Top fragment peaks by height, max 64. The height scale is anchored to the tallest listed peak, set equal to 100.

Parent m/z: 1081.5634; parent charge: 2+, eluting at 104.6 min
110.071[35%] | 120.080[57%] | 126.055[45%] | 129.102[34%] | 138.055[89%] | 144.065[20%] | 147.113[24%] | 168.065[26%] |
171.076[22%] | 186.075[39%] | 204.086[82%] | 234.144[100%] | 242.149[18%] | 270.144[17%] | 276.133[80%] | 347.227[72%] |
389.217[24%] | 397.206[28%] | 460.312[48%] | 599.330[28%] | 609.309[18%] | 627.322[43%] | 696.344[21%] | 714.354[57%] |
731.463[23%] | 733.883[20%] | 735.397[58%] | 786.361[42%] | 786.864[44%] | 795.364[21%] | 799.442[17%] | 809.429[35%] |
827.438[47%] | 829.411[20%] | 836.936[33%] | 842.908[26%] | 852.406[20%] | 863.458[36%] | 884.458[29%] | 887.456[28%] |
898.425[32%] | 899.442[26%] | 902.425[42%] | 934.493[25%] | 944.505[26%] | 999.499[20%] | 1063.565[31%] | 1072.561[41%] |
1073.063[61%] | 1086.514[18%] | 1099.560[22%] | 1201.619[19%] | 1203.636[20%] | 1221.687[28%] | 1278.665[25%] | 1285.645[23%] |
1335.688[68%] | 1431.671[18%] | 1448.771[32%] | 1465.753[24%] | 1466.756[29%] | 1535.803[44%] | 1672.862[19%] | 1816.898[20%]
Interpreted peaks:
147.113  y1 +K
234.144  y2 +S
347.227  y3 +I
460.312  y4 +L
731.463  y7 +GTL
1278.665  y14
1335.688  y15 +G
1448.771  y16 +L
1535.803  y17 +S
1672.862  y18 +H
836.936  y18²⁺
887.456  y19²⁺ +T
276.133  b2 +FQ
389.217  b3 +L
627.322  b5 +TH
714.354  b6 +S
827.438  b7 +L
884.458  b8 +G
1431.671  b15
795.364  b17²⁺ +GT
129.102  y1-H2O
1203.636  y13-H2O
609.309  b5-H2O
696.344  b6-H2O
809.429  b7-H2O
786.361  b17-H2O²⁺
842.908  b18-H2O²⁺
899.442  b19-H2O²⁺
999.499  b21-H2O²⁺
599.330  a5
799.442  a7
1072.561  parent-H2O²⁺
242.149  int. QL
110.071  imm(H)
120.080  imm(F)
786.864  b17-H2O²⁺ isotope
1073.063  parent-H2O²⁺ isotope
Peptide call: FQLTHSLGGGTGSGMGTLLISK
Conf.: uncertain, 50%
Next best: FQLTHSLGGGTGSGMGTLLLSK (uncertain, 50%)
Precursor neutral mass: 2161.112 Da

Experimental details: The sample analysed here came from Homo sapiens. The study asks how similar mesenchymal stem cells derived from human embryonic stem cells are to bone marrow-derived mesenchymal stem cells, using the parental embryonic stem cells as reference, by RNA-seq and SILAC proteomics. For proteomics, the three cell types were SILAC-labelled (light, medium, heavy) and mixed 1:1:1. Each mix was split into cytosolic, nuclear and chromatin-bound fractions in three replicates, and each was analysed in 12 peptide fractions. The experiment used HCD for fragmentation.